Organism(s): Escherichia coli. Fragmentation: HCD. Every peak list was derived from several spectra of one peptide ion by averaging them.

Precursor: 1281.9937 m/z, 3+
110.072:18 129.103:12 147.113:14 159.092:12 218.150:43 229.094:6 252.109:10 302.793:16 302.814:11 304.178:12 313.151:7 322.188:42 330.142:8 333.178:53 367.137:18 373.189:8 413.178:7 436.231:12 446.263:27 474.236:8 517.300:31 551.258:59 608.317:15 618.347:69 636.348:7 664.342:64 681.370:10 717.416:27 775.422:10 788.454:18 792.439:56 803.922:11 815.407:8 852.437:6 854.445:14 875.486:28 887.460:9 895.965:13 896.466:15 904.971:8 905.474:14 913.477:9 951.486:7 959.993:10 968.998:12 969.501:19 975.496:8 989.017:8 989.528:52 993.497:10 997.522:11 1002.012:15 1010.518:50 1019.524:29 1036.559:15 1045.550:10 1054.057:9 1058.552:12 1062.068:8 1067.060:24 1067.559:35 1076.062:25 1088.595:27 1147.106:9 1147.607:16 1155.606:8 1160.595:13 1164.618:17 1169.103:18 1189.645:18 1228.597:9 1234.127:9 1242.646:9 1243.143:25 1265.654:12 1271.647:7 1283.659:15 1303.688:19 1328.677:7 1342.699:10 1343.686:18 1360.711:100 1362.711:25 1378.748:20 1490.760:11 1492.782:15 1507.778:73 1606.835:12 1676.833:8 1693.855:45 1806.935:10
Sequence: AIHNDLKPFGATINNTTQTLWFGNTVNSAVTAIDAK
How sure: secure, 99%
Monoisotopic mass: 3842.9592 Da; Share of listed intensity explained: 83%; Backbone bonds with an ion: 30 of 35
Peak annotations:
- H immonium, 110.072
- y1-H2O, 129.103
- y1, 147.113
- W immonium, 159.092
- y2, 218.150
- internal-NN, 229.094
- internal-HN, 252.109
- b3-H2O, 304.178
- b3, 322.188
- internal-NNT, 330.142
- y3, 333.178
- internal-HND, 367.137
- internal-PFGA, 373.189
- b4, 436.231
- y4, 446.263
- internal-PFGAT, 474.236
- y5, 517.300
- b5, 551.258
- y6, 618.347
- a6, 636.348
- b6, 664.342
- b13-NH3(2+), 681.370
- y7, 717.416
- y8, 788.454
- b7, 792.439
- b15(2+), 803.922
- b16(2+), 854.445
- y9, 875.486
- b17-H2O(2+), 895.965
- b17-H2O(2+) iso1, 896.466
- b17(2+), 904.971
- b17(2+) iso1, 905.474
- b18-H2O(2+), 959.993
- b18(2+), 968.998
- b18(2+) iso1, 969.501
- y10, 989.528
- b19-H2O(2+), 1010.518
- b19(2+), 1019.524
- b9, 1036.559
- b20-H2O(2+), 1067.060
- b20-NH3(2+), 1067.559
- b20(2+), 1076.062
- y11, 1088.595
- b21-NH3(2+), 1160.595
- b11, 1164.618
- b21(2+), 1169.103
- y12, 1189.645
- b22-NH3(2+), 1234.127
- b22(2+), 1242.646
- b22(2+) iso1, 1243.143
- y13, 1303.688
- y14-H2O, 1342.699
- y14-NH3, 1343.686
- y14, 1360.711
- b13, 1378.748
- y15-NH3, 1490.760
- b14, 1492.782
- y15, 1507.778
- b15, 1606.835
- y16-NH3, 1676.833
- y16, 1693.855
- y17, 1806.935